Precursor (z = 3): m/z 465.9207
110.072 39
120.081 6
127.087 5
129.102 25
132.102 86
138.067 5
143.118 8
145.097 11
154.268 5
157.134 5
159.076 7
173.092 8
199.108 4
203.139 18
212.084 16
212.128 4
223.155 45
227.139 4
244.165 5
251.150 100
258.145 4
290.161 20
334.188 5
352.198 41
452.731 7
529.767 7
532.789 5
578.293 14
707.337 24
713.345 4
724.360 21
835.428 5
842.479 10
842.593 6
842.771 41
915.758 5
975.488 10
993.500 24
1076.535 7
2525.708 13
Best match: HLTPEEKSAVTAL (0.99)
Formula: C61H102N16O21
Calculated monoisotopic mass: 1394.7405 Da
Precursor mass error: -0.2 ppm
Backbone bonds with an ion: 8 of 12
Matched peaks:
132.102: y(1)
203.139: y(2)
251.150: b(2)
352.198: b(3)
578.293: b(5)
707.337: b(6)
835.428: b(7)
993.500: b(9)
334.188: b(3)-H2O
452.731: b(8)-H2O(2+)
975.488: b(9)-H2O
223.155: a(2)
145.097: internal TA-CO
159.076: internal SA
173.092: internal TA
199.108: internal TP
258.145: internal EK
110.072: H immonium

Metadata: organism=Homo sapiens. Experimental condition: material: wound fluid; method: Q Exactive HF-X, label free, data-dependent acquisition. Digestion protocol: none (no protease).